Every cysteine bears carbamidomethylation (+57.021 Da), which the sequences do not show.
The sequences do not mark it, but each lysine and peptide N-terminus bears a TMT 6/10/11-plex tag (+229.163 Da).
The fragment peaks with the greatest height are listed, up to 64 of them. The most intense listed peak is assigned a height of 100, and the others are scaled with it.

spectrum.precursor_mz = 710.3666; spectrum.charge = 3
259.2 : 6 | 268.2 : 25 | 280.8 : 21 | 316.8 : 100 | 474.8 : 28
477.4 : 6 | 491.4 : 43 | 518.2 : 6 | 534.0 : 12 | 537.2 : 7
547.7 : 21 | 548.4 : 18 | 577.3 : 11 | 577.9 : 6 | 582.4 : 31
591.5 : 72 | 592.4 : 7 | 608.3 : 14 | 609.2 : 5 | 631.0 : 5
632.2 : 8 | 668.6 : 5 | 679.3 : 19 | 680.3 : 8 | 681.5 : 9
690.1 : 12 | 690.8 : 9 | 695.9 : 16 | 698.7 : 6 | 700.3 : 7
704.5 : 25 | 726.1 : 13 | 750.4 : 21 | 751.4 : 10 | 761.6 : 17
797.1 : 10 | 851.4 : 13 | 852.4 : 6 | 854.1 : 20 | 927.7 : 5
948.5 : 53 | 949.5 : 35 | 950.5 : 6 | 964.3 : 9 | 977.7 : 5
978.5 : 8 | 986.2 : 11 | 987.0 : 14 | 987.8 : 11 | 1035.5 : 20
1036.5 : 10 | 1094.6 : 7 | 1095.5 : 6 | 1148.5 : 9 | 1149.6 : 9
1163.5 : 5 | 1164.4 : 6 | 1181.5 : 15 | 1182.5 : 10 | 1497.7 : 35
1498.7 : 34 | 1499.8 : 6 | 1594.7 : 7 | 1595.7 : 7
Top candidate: MRN(deam)GYELSPTAAANFTR
Certainty: very likely
PTMs: deamidation on N3; Formula: C89[13C]4H146N25[15N]O29S; Theoretical neutral mass: 2128.0574 Da; Protein: Proteasome subunit beta type-2 (PSMB2, P49721); Species: Homo sapiens; Observed mass: 2128.078 Da
Assignments: b3²⁺ = 316.8, y9²⁺ = 474.8, b6²⁺ = 491.4, y10²⁺ = 518.2, y4 = 537.2, b7²⁺ = 547.7, b8-H2O²⁺ = 582.4, b8²⁺ = 591.5, y5 = 608.3, y5+i = 609.2, b3 = 632.2, y6 = 679.3, y6+i = 680.3, b10-H2O²⁺ = 681.5, b10²⁺ = 690.8, prec-H2O³⁺ = 704.5, b11²⁺ = 726.1, y7 = 750.4, y7+i = 751.4, b12²⁺ = 761.6, b13²⁺ = 797.1, y8 = 851.4, b5 = 852.4, b14²⁺ = 854.1, b15²⁺ = 927.7, y9 = 948.5, y9+i = 949.5, b6-NH3 = 964.3, y10 = 1035.5, y10+i = 1036.5, b7 = 1094.6, b7+i = 1095.5, y11 = 1148.5, y11+i = 1149.6, b8-H2O = 1163.5, b8-NH3 = 1164.4, b8 = 1181.5, b8+i = 1182.5, y14 = 1497.7, y14+i = 1498.7, y15-H2O = 1594.7

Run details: Organism of origin: Homo sapiens. The sample: material: formalin-fixed paraffin-embedded tumour tissue; clinical group: soft tissue sarcoma; mixed: 10 sarcoma patient samples plus pooled reference; fraction: high-pH fraction 05. The digesting enzyme was trypsin. Note that the data were acquired on Orbitrap Fusion Lumos with CID fragmentation. The fragment scans are low resolution (about ±0.5 m/z).